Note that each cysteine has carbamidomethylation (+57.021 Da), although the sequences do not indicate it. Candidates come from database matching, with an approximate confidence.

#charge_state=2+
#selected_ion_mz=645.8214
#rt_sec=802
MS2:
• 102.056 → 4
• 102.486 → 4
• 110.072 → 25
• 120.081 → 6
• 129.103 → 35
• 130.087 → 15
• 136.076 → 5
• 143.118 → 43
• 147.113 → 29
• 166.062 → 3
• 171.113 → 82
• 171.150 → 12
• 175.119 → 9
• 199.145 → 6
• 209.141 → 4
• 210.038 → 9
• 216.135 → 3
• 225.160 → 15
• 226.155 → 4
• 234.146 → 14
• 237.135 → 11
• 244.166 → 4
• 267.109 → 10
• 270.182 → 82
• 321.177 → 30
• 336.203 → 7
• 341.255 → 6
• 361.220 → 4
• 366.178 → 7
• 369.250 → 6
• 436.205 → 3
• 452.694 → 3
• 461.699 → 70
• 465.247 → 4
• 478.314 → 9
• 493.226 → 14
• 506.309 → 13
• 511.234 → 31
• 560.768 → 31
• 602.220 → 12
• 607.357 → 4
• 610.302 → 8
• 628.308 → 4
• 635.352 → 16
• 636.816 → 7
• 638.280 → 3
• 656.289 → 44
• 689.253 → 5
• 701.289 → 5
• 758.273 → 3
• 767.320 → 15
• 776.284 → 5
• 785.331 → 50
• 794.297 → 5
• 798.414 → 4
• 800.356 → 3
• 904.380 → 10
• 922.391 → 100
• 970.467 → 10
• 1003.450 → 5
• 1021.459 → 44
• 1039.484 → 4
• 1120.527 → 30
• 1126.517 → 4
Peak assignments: {"y_1 +K": 147.113, "y_2 +S": 234.146, "y_3 +S": 321.177, "y_4 +D": 436.205, "y_5 +G": 493.226, "y_6 +Y": 656.289, "y_7 +E": 785.331, "y_8 +H": 922.391, "y_8^2": 461.699, "y_9 +V": 1021.459, "y_9^2": 511.234, "y_10 +V": 1120.527, "y_10^2": 560.768, "y_11^2 +V": 610.302, "b_2 +AV": 171.113, "b_3 +V": 270.182, "b_4 +V": 369.250, "b_5 +H": 506.309, "b_6 +E": 635.352, "b_7 +Y": 798.414, "b_9 +GD": 970.467, "y_1-H2O": 129.103, "y_1-NH3": 130.087, "y_2-H2O": 216.135, "y_6-H2O": 638.280, "y_7-H2O": 767.320, "y_8-H2O": 904.380, "y_8-H2O^2": 452.694, "y_9-H2O": 1003.450, "b_10-H2O": 1039.484, "b_11-H2O": 1126.517, "a_2": 143.118, "a_4": 341.255, "a_5": 478.314, "a_6": 607.357, "prec-H2O^2": 636.816, "internal VV-CO": 171.150, "internal VV": 199.145, "internal VH-CO": 209.141, "internal VH": 237.135, "internal HE": 267.109, "internal VVH": 336.203, "internal VHE": 366.178, "internal VVHE": 465.247, "imm(E)": 102.056, "imm(H)": 110.072, "imm(Y)": 136.076}
Suggested sequence: AVVVHEYGDSSK (confidence 99%)
Formula: C56H87N15O20
Monoisotopic mass: 1289.6252 Da
Bond coverage: 11 of 11
Measured neutral mass: 1289.628 Da

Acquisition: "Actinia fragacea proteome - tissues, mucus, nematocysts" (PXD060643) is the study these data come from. Sample origin: Actinia fragacea. Recorded for this sample: extract: SDT buffer protein extract, trypsin digest. Digestion enzyme: trypsin. Precursors were fragmented using HCD; instrument: Q Exactive HF.